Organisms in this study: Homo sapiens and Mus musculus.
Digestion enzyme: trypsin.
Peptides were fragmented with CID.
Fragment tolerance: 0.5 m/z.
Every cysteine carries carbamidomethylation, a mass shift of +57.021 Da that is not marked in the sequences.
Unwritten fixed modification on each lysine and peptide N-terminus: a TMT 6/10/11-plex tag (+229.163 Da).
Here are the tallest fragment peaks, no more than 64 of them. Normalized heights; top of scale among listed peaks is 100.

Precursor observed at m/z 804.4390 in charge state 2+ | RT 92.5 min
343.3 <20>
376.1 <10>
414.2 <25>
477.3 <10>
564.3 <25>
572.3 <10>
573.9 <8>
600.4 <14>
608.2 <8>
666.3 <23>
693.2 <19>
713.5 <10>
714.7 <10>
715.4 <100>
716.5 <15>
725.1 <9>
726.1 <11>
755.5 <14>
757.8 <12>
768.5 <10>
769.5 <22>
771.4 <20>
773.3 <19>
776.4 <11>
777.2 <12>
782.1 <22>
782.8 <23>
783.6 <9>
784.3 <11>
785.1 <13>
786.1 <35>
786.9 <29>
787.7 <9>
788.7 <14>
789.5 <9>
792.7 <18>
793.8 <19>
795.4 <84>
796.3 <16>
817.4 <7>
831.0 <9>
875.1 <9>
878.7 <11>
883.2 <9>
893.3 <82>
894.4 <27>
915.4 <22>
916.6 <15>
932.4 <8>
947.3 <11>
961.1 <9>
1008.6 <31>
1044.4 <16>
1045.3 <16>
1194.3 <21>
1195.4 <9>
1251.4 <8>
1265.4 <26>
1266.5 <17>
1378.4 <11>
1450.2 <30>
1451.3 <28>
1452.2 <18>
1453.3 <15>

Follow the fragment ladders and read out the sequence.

The precursor appears at m/z 804.4390 with charge 2+; its neutral mass is 1606.863 Da.

y ladder from the C-terminus, baseline water + proton = 19.018:
y1 376.1: +357.1 = K(+229.16)
y2 477.3: +101.2 = T
y3 564.3: +87.0 = S
y4 693.2: +128.9 = E
y6 893.3: +200.1 = a gap that fits A + E, or L/I + S, or T + V (order open)
y7 1008.6: +115.3 = D
y8 1194.3: +185.7 = W
y9 1265.4: +71.1 = A
Intact peptide (MH+) less the final y ion: 342.5 = L/I with the terminal +229.16

Starting from a proton (1.007), the b series reads from the N-terminus:
b1 343.3: +342.3 = L/I with the terminal +229.16
b2 414.2: +70.9 = A
b3 600.4: +186.2 = W
b4 715.4: +115.0 = D
b5 786.1: +70.7 = A
b6 915.4: +129.3 = E
b7 1044.4: +129.0 = E
Step from the last b ion to MH+ less water: 545.5 = an unread stretch

The peptide assignment is LAWDAEESTK, for which the calculated mass is 1606.861 Da. The masses do not tell L from I, so that choice is not read from the ladders.

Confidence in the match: 99%
Annotation: b1 343.3, y1 376.1, b2 414.2, y2 477.3, y3 564.3, a3 572.3, b3 600.4, y4 693.2, b4 715.4, b4 13C 716.5, b5-H2O 768.5, b5 786.1, prec-H2O²⁺ 795.4, y6 893.3, y6 13C 894.4, b6 915.4, b6 13C 916.6, y7 1008.6, b7 1044.4, y8 1194.3, y8 13C 1195.4, y9 1265.4, y9 13C 1266.5